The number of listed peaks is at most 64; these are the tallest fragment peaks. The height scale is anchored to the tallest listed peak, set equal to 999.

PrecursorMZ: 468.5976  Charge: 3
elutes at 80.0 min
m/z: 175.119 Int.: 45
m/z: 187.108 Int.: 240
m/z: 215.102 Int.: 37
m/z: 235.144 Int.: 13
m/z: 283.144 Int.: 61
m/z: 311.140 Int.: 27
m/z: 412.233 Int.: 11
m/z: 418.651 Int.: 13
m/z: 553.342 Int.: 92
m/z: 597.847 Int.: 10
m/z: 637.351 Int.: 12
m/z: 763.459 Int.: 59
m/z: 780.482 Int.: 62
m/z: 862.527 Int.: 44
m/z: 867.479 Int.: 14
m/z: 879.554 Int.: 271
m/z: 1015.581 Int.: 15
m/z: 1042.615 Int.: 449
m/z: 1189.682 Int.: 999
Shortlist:
* DVFYVARPPLAR, 99%
Formula: C66H102N18O16; Precursor error: -0.8 ppm; Share of listed intensity explained: 97%; Bonds covered: 6 of 11; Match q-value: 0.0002; Precursor neutral mass: 1402.771 Da
Peak assignments: [(175.12, "y1+"), (187.11, "a2+"), (215.10, "b2+"), (283.14, "internal FY-CO"), (311.14, "internal FY"), (553.34, "y5+"), (763.46, "y7-NH3+"), (780.48, "y7+"), (862.53, "y8-NH3+"), (879.55, "y8+"), (1042.62, "y9+"), (1189.68, "y10+")]

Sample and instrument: Sample species: Carassius carassius. Digestion was done with trypsin. MS used: Q Exactive.